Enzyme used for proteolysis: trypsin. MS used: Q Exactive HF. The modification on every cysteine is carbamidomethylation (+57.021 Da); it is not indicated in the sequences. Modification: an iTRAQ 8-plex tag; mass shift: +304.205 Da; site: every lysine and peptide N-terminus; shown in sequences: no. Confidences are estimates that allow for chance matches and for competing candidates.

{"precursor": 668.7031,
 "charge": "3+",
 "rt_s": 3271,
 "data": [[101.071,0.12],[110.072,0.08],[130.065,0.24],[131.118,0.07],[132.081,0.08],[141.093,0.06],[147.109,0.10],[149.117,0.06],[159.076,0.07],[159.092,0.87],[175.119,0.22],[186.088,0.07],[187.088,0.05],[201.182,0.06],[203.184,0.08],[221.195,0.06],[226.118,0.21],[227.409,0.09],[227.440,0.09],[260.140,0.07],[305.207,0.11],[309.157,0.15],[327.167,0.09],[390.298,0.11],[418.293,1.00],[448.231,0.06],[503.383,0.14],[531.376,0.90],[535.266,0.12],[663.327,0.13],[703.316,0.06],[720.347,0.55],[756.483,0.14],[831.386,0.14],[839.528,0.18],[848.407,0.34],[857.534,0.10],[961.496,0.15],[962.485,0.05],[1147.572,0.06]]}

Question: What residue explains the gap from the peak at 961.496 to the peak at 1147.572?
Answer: The two peaks differ by 186.076; this matches tryptophan (W), residue mass 186.079.

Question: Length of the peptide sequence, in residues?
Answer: 15 residues in total.

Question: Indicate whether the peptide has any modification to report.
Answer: No, nothing to report.

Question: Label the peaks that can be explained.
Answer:
m/z 101.071: immonium Q
m/z 159.076: internal AS
m/z 159.092: immonium W
m/z 175.119: y1
m/z 186.088: internal QG
m/z 226.118: internal PQ
m/z 309.157: internal PQT-H2O
m/z 327.167: internal PQT
m/z 390.298: a1
m/z 418.293: b1
m/z 448.231: y3
m/z 503.383: a2
m/z 531.376: b2
m/z 535.266: y4
m/z 663.327: y6
m/z 703.316: y7-NH3
m/z 720.347: y7
m/z 756.483: b4
m/z 831.386: y8-NH3
m/z 839.528: b5-H2O
m/z 848.407: y8
m/z 857.534: b5
m/z 961.496: y9
m/z 1147.572: y10

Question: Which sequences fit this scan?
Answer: LLPQTWLQGGASCLR 0.99

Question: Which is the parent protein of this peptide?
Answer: F5/8 type C domain-containing protein (A0A8C2P2K1), residues 177 to 191; number of other genes with the same peptide: 2.